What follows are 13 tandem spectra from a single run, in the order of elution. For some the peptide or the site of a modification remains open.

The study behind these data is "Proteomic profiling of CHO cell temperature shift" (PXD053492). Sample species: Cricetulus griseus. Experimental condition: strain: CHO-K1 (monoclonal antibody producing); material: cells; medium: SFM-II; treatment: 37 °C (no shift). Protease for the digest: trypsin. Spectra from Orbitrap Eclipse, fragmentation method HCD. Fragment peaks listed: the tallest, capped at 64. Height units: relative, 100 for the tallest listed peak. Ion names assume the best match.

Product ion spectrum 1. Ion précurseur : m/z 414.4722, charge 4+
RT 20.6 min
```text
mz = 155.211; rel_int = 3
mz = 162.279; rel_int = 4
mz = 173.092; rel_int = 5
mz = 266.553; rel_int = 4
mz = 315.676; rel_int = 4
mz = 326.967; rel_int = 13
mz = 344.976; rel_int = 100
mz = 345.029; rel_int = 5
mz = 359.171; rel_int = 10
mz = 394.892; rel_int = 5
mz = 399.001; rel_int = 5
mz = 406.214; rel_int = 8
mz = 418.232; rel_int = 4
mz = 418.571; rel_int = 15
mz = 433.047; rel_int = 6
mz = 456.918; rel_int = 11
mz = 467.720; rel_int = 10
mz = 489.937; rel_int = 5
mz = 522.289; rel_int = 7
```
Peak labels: none made
Suggested sequence: unknown

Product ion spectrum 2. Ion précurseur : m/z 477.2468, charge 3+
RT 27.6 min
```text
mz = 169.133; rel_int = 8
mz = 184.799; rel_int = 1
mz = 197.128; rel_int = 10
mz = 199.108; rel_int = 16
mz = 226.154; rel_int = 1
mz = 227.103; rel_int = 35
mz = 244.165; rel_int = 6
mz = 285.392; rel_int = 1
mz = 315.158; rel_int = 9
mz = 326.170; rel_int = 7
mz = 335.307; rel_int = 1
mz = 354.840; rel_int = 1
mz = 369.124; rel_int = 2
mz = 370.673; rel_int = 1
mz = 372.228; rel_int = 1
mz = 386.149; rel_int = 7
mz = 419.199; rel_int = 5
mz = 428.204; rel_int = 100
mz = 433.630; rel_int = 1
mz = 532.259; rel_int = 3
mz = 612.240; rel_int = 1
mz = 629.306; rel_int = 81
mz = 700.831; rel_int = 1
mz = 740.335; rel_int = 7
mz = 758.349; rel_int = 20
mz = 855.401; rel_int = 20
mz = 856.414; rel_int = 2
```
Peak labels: none made
Suggested sequence: no peptide assigned

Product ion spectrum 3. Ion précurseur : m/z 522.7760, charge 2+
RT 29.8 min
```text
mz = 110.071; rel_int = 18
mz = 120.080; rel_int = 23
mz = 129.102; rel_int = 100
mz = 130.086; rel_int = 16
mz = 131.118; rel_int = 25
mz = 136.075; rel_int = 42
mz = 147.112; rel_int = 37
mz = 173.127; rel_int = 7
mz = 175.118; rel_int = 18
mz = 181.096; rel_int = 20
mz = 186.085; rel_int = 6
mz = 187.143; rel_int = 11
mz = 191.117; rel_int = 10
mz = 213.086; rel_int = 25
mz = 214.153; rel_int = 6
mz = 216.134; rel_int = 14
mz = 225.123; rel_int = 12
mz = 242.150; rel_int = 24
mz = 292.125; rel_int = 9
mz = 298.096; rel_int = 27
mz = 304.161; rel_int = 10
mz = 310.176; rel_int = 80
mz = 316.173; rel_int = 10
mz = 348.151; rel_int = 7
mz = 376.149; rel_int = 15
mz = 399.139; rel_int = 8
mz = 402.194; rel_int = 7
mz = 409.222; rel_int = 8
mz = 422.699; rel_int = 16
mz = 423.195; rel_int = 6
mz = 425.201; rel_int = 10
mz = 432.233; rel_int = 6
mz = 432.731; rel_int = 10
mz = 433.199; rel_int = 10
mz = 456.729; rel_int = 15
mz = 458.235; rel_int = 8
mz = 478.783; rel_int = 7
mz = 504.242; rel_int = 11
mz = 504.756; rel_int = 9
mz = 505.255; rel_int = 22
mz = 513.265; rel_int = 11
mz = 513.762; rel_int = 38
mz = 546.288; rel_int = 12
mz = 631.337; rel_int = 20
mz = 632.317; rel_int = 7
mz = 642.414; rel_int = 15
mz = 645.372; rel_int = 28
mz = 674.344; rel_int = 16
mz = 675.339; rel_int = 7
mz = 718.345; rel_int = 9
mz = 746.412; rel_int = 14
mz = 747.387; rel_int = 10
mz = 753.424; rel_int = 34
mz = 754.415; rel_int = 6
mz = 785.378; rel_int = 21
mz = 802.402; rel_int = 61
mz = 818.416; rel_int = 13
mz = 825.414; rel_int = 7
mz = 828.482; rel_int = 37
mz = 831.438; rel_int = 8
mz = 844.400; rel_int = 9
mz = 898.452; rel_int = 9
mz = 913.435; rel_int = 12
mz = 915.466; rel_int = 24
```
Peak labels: none made
Suggested sequence: none found

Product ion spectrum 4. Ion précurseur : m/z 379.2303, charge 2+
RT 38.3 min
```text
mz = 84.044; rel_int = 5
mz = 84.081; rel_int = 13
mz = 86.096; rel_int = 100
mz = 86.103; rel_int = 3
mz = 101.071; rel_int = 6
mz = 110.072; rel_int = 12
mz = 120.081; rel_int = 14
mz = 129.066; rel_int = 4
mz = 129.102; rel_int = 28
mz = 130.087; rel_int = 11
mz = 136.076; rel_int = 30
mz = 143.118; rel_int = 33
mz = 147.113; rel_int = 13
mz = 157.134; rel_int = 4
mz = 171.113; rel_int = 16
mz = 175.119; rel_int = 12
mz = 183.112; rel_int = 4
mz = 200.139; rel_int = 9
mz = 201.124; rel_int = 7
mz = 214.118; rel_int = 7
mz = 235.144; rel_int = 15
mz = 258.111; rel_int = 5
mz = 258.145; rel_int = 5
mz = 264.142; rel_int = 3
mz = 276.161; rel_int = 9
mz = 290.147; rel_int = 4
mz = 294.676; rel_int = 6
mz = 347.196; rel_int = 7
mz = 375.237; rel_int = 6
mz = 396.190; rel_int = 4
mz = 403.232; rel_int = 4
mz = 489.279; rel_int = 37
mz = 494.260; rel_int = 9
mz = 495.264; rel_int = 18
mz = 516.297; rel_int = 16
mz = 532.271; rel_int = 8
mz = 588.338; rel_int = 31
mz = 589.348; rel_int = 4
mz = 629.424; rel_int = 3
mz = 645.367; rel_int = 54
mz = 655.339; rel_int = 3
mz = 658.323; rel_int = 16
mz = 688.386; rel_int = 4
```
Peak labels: none made
Suggested sequence: unidentified

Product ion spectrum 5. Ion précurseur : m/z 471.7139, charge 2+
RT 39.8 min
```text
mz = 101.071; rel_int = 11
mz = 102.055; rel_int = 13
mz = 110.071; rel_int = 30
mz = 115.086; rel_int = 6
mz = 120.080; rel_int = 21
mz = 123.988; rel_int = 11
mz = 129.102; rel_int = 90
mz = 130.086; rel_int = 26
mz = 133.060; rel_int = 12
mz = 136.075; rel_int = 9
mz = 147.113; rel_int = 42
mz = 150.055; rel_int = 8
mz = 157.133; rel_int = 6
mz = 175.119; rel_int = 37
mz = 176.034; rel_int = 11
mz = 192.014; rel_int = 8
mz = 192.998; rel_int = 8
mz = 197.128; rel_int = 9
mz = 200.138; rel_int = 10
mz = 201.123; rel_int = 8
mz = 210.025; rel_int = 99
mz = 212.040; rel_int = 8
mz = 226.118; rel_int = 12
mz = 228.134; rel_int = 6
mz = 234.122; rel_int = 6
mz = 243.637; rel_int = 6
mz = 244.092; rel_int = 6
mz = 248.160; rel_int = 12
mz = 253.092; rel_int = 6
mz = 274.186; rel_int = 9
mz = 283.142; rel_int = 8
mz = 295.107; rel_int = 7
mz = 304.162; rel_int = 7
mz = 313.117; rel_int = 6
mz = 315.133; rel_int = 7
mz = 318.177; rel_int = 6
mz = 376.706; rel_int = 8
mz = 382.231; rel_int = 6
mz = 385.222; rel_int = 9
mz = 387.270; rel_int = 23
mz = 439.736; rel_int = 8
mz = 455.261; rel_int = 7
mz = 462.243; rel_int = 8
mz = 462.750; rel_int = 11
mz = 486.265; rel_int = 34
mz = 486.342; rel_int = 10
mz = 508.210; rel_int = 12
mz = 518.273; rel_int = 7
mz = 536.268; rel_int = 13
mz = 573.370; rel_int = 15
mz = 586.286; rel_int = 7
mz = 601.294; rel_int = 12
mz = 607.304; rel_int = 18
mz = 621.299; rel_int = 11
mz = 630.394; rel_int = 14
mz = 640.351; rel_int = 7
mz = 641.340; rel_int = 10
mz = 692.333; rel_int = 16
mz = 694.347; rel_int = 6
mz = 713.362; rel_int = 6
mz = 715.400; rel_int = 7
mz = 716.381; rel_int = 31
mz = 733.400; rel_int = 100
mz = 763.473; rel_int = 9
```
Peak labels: none made
Suggested sequence: no confident match

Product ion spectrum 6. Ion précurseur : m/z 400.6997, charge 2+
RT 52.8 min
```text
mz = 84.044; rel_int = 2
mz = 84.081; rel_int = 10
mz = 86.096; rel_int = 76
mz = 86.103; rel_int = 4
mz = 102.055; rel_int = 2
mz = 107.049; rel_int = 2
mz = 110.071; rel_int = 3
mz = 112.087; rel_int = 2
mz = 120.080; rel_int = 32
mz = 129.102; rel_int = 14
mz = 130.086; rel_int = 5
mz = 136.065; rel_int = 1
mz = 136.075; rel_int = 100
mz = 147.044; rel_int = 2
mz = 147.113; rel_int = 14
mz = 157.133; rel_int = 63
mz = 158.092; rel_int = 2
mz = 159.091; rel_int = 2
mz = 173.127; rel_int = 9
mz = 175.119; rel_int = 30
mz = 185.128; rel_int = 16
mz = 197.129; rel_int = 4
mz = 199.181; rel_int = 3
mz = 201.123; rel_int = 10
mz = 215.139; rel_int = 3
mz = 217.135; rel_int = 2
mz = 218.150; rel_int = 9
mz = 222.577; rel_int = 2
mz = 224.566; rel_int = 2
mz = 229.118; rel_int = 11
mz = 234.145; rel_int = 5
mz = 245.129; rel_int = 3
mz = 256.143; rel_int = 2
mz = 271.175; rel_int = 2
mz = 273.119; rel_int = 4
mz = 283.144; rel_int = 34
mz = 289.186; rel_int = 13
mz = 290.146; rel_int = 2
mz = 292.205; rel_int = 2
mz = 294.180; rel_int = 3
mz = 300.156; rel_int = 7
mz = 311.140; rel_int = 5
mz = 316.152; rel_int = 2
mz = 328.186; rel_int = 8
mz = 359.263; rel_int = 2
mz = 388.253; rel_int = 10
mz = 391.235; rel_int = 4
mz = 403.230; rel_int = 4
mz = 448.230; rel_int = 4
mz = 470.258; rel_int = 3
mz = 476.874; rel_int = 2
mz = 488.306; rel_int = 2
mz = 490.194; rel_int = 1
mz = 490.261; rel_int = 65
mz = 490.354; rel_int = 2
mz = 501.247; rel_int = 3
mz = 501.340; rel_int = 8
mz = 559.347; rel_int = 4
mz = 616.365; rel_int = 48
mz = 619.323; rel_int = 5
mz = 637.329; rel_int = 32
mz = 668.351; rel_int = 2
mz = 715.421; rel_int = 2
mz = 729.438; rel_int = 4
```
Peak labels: none made
Suggested sequence: unidentified
Part of the spectrum fits: ALDLVAAK, 2+, precursor 400.75. Ions: 147.113 (y1) | 185.128 (b2) | 218.150 (y2) | 289.186 (y3) | 300.156 (b3) | 388.253 (y4) | 501.340 (y5) | 616.365 (y6)

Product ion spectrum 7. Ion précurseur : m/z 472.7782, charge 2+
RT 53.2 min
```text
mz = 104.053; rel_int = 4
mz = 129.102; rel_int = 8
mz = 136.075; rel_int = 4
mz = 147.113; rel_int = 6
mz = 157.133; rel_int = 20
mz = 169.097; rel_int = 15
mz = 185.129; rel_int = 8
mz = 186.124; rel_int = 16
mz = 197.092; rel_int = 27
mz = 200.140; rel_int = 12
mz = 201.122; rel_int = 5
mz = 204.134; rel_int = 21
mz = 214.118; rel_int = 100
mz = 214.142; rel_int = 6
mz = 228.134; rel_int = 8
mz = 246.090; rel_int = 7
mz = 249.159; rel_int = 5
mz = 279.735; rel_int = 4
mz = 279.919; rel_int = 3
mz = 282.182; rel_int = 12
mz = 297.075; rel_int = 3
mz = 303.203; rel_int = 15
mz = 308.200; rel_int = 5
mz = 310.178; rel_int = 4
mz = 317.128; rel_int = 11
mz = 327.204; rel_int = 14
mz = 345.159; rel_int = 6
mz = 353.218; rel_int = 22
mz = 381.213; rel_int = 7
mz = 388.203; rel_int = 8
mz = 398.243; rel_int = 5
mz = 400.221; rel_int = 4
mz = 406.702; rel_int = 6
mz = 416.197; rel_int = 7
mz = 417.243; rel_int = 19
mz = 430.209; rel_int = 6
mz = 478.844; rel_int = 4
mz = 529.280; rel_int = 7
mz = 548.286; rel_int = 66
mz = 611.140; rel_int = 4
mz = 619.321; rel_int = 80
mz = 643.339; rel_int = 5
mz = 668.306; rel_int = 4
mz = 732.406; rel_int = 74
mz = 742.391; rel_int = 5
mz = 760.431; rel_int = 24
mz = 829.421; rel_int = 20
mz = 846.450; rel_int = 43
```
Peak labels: none made
Suggested sequence: no confident match
Part of the spectrum fits: VNLAMNVGK, 2+, precursor 473.26. Ions: 147.113 (y1) | 204.134 (y2) | 214.118 (b2) | 303.203 (y3) | 327.204 (b3) | 398.243 (b4) | 417.243 (y4) | 529.280 (b5) | 548.286 (y5) | 619.321 (y6) | 732.406 (y7) | 742.391 (b7) | 846.450 (y8)

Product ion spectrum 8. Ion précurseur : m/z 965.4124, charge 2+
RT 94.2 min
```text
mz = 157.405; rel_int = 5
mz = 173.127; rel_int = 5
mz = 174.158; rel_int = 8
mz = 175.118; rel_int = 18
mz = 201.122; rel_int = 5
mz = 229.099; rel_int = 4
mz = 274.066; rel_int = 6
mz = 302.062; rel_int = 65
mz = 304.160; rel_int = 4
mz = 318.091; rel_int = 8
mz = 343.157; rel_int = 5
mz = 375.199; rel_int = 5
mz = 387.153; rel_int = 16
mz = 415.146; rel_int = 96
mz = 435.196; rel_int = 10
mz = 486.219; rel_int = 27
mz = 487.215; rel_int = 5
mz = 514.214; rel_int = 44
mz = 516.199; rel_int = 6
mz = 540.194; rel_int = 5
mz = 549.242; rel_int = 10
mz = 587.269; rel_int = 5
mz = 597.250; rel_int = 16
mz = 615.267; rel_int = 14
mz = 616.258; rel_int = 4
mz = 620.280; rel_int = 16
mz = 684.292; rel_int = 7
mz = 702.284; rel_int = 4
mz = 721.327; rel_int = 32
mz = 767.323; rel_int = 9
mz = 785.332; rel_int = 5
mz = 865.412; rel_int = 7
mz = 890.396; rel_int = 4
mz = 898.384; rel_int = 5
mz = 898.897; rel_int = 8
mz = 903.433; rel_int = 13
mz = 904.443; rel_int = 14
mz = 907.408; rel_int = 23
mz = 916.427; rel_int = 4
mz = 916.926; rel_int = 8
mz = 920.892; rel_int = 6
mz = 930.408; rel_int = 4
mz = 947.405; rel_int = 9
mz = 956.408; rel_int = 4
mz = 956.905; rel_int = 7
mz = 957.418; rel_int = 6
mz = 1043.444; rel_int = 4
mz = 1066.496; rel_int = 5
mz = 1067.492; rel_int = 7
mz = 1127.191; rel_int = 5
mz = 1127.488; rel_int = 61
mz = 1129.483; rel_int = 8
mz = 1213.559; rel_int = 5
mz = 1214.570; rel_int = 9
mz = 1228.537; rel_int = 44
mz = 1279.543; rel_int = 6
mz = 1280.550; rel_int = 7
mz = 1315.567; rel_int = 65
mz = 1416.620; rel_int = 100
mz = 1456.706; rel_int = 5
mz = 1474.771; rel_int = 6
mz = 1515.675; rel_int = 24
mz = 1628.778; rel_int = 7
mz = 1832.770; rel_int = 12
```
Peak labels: none made
Suggested sequence: no peptide assigned

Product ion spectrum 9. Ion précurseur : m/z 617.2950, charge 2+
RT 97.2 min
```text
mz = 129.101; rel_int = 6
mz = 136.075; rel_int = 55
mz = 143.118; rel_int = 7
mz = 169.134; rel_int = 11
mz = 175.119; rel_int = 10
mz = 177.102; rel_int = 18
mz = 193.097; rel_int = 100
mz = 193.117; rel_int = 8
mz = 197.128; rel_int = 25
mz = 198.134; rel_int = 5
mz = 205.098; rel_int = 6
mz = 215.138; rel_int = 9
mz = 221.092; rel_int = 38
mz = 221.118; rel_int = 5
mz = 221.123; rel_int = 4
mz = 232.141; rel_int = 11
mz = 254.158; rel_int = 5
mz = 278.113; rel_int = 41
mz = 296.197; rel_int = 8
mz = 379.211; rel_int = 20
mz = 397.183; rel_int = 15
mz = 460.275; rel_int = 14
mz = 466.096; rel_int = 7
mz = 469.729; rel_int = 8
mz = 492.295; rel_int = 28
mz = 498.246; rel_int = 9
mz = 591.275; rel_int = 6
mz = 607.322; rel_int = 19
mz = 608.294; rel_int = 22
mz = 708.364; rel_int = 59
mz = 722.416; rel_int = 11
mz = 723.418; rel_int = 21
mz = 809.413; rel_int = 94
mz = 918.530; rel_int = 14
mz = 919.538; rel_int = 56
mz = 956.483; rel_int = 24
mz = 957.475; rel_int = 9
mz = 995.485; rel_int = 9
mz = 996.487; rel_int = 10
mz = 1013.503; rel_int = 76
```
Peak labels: none made
Suggested sequence: unassigned

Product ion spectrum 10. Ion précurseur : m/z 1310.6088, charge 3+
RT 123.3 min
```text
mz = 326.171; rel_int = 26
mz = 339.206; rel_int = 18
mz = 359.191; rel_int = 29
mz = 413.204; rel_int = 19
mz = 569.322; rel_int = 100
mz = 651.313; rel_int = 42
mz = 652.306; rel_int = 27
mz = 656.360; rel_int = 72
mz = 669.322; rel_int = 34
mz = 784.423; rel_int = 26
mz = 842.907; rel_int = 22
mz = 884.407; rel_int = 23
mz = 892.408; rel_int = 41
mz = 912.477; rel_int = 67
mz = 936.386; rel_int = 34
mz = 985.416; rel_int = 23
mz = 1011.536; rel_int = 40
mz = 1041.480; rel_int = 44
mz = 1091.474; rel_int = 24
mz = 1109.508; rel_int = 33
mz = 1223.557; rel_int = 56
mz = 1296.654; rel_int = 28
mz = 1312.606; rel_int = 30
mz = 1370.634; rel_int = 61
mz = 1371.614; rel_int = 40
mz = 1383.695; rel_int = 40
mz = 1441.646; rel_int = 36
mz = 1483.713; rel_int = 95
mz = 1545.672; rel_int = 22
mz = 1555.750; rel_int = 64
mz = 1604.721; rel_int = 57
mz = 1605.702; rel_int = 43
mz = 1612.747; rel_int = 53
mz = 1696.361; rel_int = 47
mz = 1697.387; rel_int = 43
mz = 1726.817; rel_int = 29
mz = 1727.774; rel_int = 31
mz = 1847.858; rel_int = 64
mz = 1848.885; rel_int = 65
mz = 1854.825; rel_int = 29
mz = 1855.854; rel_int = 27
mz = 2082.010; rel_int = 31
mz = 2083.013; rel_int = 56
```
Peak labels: none made
Suggested sequence: unassigned

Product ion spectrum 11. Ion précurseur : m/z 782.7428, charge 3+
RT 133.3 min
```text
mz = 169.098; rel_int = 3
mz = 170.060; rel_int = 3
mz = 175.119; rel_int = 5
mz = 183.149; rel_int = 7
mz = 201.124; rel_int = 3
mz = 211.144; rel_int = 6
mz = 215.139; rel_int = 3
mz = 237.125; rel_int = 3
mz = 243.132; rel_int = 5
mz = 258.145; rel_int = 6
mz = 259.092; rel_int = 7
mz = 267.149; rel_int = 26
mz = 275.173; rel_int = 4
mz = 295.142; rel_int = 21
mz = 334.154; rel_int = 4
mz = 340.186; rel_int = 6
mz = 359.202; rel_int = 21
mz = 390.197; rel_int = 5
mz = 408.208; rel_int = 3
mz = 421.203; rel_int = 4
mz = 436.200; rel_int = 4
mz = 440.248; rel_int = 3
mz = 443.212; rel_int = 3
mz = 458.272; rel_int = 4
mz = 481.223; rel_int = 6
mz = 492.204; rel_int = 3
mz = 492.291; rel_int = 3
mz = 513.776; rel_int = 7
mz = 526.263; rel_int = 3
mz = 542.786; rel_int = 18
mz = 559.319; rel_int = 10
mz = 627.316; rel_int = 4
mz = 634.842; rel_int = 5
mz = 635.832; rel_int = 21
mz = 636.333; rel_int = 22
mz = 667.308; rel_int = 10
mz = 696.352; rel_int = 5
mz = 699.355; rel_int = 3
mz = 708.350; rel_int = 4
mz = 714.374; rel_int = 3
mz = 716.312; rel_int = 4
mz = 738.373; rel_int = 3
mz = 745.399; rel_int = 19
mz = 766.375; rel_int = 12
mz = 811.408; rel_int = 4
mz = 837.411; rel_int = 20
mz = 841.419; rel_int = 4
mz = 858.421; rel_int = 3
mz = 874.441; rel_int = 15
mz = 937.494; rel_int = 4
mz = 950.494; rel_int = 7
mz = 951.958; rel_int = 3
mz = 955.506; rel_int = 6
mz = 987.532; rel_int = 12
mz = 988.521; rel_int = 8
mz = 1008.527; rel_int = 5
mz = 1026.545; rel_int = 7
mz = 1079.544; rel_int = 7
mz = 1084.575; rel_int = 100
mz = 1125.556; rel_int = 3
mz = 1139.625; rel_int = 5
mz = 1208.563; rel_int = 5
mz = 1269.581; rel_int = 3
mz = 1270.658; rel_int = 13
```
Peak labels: 175.119 (y1) | 215.139 (a2) | 243.132 (b2) | 340.186 (b3) | 559.319 (y5) | 745.399 (y6) | 874.441 (y7)
Suggested sequence: IEPKNPPPPINFQEWDGLVR
Confidence in the match: strong, 85%
Other possibilities: anything else (very weak, 15%)
Mass error: -4.4 ppm
Explained intensity: 11%
Cleavages seen: 6 of 19

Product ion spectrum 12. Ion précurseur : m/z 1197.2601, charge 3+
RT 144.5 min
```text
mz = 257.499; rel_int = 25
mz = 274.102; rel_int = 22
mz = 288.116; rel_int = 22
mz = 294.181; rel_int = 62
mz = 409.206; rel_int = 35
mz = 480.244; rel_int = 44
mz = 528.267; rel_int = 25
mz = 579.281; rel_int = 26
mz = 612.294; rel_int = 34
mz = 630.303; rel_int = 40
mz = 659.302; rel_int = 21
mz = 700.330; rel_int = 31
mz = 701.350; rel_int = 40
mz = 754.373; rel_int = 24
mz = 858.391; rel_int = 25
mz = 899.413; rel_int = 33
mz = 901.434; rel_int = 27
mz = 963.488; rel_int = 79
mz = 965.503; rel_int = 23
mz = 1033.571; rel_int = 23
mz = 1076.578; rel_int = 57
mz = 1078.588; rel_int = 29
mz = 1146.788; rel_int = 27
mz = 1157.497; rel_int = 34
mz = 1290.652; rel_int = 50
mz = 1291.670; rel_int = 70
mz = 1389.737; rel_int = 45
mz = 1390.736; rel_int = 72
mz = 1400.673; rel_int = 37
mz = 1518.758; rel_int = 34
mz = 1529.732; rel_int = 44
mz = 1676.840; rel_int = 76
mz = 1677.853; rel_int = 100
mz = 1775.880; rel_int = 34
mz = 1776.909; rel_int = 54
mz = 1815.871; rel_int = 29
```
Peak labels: none made
Suggested sequence: none found
Part of the spectrum fits: ALSDATAAAEEGEALQWVVGTEVDVINQQLADFK, 3+, precursor 1196.93. Ions: 294.181 (y2) | 409.206 (y3) | 480.244 (y4) | 701.350 (b8) | 963.488 (y8) | 1076.578 (y9) | 1389.737 (y12) | 1676.840 (y15)

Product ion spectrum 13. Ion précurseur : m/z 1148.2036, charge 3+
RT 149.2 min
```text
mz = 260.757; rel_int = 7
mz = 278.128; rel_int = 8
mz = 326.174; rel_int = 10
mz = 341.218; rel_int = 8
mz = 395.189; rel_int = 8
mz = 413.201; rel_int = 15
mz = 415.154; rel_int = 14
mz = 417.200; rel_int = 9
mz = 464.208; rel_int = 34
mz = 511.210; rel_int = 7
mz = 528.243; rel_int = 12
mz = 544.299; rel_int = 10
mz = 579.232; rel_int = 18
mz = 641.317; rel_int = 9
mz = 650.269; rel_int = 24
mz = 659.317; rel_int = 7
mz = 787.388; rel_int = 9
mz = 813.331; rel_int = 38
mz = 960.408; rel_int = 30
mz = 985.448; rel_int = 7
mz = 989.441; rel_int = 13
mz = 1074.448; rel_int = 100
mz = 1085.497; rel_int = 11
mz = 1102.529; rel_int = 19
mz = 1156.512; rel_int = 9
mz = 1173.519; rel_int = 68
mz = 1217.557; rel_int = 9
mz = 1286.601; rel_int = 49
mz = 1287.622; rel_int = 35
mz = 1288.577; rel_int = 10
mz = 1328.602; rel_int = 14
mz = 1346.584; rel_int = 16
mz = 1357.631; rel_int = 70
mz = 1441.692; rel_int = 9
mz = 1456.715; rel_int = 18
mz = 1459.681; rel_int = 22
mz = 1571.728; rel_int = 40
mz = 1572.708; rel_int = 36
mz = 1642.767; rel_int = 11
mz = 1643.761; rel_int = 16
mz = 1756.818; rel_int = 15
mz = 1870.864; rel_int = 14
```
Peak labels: none made
Suggested sequence: unidentified